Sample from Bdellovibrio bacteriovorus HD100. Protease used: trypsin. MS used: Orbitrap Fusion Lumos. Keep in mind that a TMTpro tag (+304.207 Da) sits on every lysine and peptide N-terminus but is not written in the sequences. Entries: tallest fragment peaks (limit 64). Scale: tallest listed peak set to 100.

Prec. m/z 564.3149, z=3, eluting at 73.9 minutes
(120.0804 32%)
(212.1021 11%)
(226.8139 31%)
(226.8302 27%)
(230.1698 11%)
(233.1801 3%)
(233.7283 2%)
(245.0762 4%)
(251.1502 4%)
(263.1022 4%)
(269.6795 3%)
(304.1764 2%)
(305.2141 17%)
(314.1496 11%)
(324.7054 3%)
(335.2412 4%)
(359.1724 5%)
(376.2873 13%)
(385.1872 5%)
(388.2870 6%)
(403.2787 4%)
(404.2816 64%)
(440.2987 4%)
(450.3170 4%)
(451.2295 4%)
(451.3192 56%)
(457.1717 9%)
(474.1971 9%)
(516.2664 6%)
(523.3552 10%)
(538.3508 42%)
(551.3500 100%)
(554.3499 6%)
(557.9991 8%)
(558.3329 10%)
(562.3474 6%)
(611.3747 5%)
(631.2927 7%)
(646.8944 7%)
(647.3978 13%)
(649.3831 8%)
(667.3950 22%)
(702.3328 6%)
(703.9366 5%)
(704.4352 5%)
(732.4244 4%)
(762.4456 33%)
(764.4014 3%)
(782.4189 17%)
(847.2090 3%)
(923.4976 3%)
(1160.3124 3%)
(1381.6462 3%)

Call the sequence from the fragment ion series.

In neutral form, the 3+ precursor at m/z 564.3149 has a mass of 1689.923 Da.

y series, reading in from the C-terminus, initial value water plus a proton (19.018):
y1 451.3192: +432.3014 = K(+304.21)
y2 538.3508: +87.0316 = S
y3 667.3950: +129.0442 = E
y4 782.4189: +115.0239 = D
What remains between the final y ion and the whole peptide (MH+)? 908.51 = residues left unassigned

b series from the N-terminal end, starting value H+ (1.007):
b1 404.2816: +403.2743 = V with the terminal +304.21
b2 551.3500: +147.0684 = F
b4 762.4456: +211.0956 = maybe N + P; order not shown

Between the cleavages of b 762.4456 and y 782.4189, by the precursor mass: 147.07 = F

Putting the steps together: VF(211.0956 Da)FDESK. This is not a full sequence.

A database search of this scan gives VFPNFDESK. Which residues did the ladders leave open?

211.0956 Da is PN, whose residues add up to 211.096.
Peptide mass: 1689.922 Da (calculated).

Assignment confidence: near certain
Fragment assignments: 120.0804 [immonium F], 212.1021 [internal PN], 245.0762 [internal DE], 263.1022 [internal FD], 269.6795 [y2++], 305.2141 [intact tag], 359.1724 [internal FPN], 376.2873 [a1+], 404.2816 [b1+], 451.3192 [y1+], 474.1971 [internal PNFD], 523.3552 [a2+], 538.3508 [y2+], 551.3500 [b2+], 649.3831 [y3-H2O+], 667.3950 [y3+], 762.4456 [b4+], 782.4189 [y4+]